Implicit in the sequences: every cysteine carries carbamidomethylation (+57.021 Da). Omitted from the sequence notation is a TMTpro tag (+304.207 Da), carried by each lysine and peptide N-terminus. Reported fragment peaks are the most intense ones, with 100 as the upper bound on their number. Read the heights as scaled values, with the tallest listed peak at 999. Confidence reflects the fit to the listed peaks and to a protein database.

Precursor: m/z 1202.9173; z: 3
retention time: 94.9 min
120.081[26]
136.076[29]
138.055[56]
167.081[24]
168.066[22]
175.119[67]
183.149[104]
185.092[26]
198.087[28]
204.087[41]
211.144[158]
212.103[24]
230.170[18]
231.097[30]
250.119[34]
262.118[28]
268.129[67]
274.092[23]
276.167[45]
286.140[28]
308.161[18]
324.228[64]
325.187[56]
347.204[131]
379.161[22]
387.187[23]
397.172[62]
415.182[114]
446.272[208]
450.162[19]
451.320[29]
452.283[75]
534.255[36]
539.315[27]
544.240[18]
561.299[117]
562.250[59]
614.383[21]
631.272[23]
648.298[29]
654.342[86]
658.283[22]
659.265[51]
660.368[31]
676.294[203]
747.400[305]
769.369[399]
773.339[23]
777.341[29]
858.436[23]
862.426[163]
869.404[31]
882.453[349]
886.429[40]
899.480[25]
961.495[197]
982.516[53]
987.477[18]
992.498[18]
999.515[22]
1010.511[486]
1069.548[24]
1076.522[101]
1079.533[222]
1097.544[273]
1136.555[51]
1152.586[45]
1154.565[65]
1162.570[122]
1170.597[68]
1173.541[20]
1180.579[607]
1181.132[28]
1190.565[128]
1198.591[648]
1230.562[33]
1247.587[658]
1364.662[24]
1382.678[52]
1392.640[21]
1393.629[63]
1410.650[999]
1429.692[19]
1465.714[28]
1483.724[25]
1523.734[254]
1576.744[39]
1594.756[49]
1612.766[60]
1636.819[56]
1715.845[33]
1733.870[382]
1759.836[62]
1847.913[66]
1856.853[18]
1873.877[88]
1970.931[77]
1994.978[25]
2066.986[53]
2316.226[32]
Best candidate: FSN[+0.9840]DLQSTPSTEFNPLIYGNDVDSVDVATR (99%)
PTMs: deamidation on N3 | Chemical formula: C151[13C]7H241N37[15N]2O57 | Precursor mass error: -0.9 ppm | Matched intensity: 89% | Observed mass: 3605.730 Da | Order taken from the database: P9-S10
Peak annotations: 120.081 = immonium F, 136.076 = immonium Y, 167.081 = int(PS-H2O), 175.119 = y1, 183.149 = int(PL-CO), 185.092 = int(PS), 211.144 = int(PL), 212.103 = int(NP), 231.097 = int(TE), 262.118 = int(FN), 268.129 = int(STP-H2O), 276.167 = y2, 286.140 = int(STP), 324.228 = int(PLI), 325.187 = int(NPL), 347.204 = y3, 387.187 = int(TPST), 415.182 = int(PSTE), 446.272 = y4, 450.162 = int(YGND), 452.283 = b1, 539.315 = b2, 561.299 = y5, 562.250 = int(PSTEF), 654.342 = b3, 660.368 = y6, 676.294 = int(PSTEFN), 747.400 = y7, 769.369 = b4, 858.436 = y16-H2O 2+, 862.426 = y8, 882.453 = b5, 961.495 = y9, 982.516 = a6, 992.498 = b6-H2O, 1010.511 = b6, 1069.548 = a7, 1076.522 = y10, 1079.533 = b7-H2O, 1097.544 = b7, 1170.597 = a8, 1173.541 = y11-NH3, 1180.579 = b8-H2O, 1190.565 = y11, 1198.591 = b8, 1230.562 = y12-NH3, 1247.587 = y12, 1364.662 = b10-H2O, 1382.678 = b10, 1392.640 = y13-H2O, 1393.629 = y13-NH3, 1410.650 = y13, 1465.714 = b11-H2O, 1483.724 = b11, 1523.734 = y14, 1594.756 = b12-H2O, 1612.766 = b12, 1636.819 = y15, 1715.845 = y16-H2O, 1733.870 = y16, 1759.836 = b13, 1847.913 = y17, 1856.853 = b14-NH3, 1873.877 = b14, 1970.931 = b15, 1994.978 = y18, 2066.986 = b16-NH3

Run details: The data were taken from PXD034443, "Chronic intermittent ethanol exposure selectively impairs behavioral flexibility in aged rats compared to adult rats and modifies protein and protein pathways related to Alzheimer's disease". The sample comes from Rattus norvegicus. The sample: material: hippocampus; time: young adult (8 weeks old at start); tmt mix: ethanol gavage and water gavage rats; fraction: 16. The protein sample was treated with trypsin for digestion. The instrument used was Q Exactive HF.